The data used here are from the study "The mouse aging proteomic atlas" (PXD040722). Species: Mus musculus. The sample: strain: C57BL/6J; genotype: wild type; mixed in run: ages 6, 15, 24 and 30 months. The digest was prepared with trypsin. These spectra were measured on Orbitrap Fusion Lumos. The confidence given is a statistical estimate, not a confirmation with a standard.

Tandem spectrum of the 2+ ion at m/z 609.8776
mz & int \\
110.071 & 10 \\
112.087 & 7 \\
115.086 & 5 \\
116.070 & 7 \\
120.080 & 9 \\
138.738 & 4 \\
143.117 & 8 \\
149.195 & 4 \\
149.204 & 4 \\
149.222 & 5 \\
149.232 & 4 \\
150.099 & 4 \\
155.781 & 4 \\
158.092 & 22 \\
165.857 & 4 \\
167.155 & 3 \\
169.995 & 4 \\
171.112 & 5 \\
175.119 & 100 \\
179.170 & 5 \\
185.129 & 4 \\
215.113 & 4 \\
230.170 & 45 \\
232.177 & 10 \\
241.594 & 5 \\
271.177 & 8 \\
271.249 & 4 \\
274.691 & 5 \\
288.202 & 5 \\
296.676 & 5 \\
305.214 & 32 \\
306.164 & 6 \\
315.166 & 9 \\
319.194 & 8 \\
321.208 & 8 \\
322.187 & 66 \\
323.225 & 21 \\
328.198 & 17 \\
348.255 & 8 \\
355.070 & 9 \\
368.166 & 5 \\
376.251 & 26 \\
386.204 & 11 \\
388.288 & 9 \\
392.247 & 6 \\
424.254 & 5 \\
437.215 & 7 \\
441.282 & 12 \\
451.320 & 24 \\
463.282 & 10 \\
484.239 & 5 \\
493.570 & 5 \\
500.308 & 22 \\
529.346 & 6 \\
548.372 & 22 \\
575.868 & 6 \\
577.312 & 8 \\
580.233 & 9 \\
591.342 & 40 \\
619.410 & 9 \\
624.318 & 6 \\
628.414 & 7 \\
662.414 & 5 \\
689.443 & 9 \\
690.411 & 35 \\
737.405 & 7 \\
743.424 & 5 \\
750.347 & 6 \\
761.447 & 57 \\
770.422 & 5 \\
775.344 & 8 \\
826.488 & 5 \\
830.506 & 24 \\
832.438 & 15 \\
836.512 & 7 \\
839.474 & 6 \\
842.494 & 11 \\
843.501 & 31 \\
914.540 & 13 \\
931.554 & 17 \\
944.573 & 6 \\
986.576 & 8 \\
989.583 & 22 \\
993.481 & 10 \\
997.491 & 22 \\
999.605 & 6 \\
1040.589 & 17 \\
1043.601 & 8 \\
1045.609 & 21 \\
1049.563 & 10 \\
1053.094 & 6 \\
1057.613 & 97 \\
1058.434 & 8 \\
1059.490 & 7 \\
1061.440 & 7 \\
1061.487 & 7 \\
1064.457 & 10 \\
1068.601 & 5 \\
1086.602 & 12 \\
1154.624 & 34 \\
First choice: (+304.21)-ASQVAIGIR - high
Modified residues: a TMTpro tag on the N-terminus
Calculated monoisotopic mass: 1217.7417 Da
Precursor mass error: -0.8 ppm
Share of listed intensity explained: 35%
Backbone bonds with an ion: 7 of 8
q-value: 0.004
Protein: Scinderin (Scin, Q60604)
Location: 190-198
Order not shown by the fragments: I6-G7
Labelled peaks: imm. R-NH3 = 112.087, y1-NH3 = 158.092, y1 = 175.119, y2-NH3 = 271.177, y2 = 288.202, intact tag = 305.214, internal SQV = 315.166, y3-NH3 = 328.198, a1 = 348.255, b1 = 376.251, internal SQVA = 386.204, y4-NH3 = 441.282, b2 = 463.282, y5 = 529.346, b3 = 591.342, y6 = 628.414, a4 = 662.414, b4 = 690.411, b5 = 761.447, y8 = 843.501, b7 = 931.554